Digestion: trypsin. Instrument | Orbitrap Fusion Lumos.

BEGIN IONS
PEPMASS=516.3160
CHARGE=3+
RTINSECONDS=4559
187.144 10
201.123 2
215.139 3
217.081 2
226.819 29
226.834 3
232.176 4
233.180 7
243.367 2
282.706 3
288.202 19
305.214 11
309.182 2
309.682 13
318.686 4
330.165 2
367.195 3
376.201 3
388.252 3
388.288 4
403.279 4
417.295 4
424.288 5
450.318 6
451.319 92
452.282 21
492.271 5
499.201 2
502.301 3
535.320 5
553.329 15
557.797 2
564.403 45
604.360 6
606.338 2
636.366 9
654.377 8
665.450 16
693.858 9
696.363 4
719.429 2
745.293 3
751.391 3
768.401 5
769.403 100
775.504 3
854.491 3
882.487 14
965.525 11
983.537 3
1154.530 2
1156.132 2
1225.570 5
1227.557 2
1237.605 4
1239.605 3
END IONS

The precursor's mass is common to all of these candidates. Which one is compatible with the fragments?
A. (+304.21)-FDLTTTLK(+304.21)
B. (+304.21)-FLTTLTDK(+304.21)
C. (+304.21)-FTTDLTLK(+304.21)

C: (+304.21)-FTTDLTLK(+304.21). The matched b and y ions number 7 for A, 2 for B and 10 for C.

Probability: 0.99
Peaks accounted for: b4+ at 769.40, y1+ at 451.32, y2+ at 564.40, b1+ at 452.28, y3+ at 665.45, b2+ at 553.33, b5+ at 882.49, intact tag at 305.21, b6-H2O+ at 965.53, LT-CO internal at 187.14, b3-H2O+ at 636.37, b3+ at 654.38, b2-H2O+ at 535.32, a1+ at 424.29, a5+ at 854.49, y2++ at 282.71, b6+ at 983.54, b4-H2O+ at 751.39, LT internal at 215.14, TDL internal at 330.17, TD internal at 217.08